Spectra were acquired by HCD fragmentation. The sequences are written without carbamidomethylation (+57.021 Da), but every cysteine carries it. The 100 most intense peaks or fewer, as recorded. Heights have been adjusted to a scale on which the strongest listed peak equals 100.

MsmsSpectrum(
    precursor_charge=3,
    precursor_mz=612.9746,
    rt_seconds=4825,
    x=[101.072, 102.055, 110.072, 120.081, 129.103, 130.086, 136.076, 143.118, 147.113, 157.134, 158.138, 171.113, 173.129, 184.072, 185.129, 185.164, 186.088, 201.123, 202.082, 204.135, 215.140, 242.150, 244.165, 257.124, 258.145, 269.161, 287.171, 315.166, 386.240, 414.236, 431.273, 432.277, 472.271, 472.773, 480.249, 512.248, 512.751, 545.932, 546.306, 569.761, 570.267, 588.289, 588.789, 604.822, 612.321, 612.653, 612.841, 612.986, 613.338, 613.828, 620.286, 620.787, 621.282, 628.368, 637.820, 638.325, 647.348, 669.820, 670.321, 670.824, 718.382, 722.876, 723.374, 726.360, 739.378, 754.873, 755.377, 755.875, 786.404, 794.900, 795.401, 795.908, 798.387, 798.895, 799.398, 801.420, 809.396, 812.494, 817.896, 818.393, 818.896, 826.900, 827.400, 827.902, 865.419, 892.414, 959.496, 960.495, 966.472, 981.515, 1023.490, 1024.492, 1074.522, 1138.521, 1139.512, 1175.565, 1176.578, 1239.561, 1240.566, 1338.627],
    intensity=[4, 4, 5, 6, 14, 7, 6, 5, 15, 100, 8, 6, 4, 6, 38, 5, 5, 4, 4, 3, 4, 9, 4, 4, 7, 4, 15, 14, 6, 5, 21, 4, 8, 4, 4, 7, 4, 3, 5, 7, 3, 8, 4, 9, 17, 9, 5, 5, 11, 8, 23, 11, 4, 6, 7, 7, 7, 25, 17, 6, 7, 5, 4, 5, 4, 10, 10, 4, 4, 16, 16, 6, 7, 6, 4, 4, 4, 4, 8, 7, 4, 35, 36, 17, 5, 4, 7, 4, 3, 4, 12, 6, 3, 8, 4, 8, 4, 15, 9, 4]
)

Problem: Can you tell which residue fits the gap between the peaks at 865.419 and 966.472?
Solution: They sit 101.053 apart, and that matches threonine (T) (residue mass 101.048).

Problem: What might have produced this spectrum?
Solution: ALGSGLVTDGTM[Oxidation]ATDQRK (very high)

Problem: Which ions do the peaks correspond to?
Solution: {"157.13": "a2", "185.13": "b2", "827.40": "y16 2+ isotope", "826.90": "y16 2+", "669.82": "y12 2+", "620.29": "y11 2+", "431.27": "y3", "827.90": "y16 2+ 2nd isotope", "670.32": "y12 2+ isotope", "795.40": "y16-CH4SO 2+ isotope", "794.90": "y16-CH4SO 2+", "1239.56": "y11", "147.11": "y1", "129.10": "y1-H2O", "315.17": "internal LGSG", "1023.49": "y9", "620.79": "y11 2+ isotope", "755.38": "y14 2+ isotope", "754.87": "y14 2+", "1240.57": "y11 isotope", "242.15": "b3", "1175.57": "y11-CH4SO", "817.90": "y16-H2O 2+", "1138.52": "y10", "588.29": "y11-CH4SO 2+", "158.14": "a2 isotope", "718.38": "y6", "818.39": "y16-H2O 2+ isotope", "130.09": "y1-NH3", "798.39": "y15 2+", "637.82": "y12-CH4SO 2+", "258.15": "internal LGS", "647.35": "y5", "569.76": "y10 2+", "512.25": "y9 2+", "959.50": "y9-CH4SO", "638.33": "y12-CH4SO 2+ isotope", "670.82": "y12 2+ 2nd isotope", "798.90": "y15 2+ isotope", "795.91": "y16-CH4SO 2+ 2nd isotope", "184.07": "internal GSG-H2O", "171.11": "internal LG", "1024.49": "y9 isotope", "865.42": "y7", "722.88": "y14-CH4SO 2+", "726.36": "y13 2+", "143.12": "internal LG-CO", "512.75": "y9 2+ isotope", "801.42": "y7-CH4SO", "588.79": "y11-CH4SO 2+ isotope", "201.12": "internal VT", "432.28": "y3 isotope", "755.88": "y14 2+ 2nd isotope", "101.07": "Q immonium", "818.90": "y16-H2O 2+ 2nd isotope", "173.13": "internal VT-CO", "1176.58": "y11-CH4SO isotope", "202.08": "internal GSG", "799.40": "y15 2+ 2nd isotope", "1338.63": "y12", "960.50": "y9-CH4SO isotope", "723.37": "y14-CH4SO 2+ isotope", "480.25": "y9-CH4SO 2+", "1074.52": "y10-CH4SO", "570.27": "y10 2+ isotope", "966.47": "y8"}

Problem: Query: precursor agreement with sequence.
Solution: Theoretical m/z 612.9755; mass error -1.5 ppm.

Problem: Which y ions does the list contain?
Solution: y1, y3, y5, y6, y7, y8, y9, y10, y11, y12, y13, y14, y15 and y16.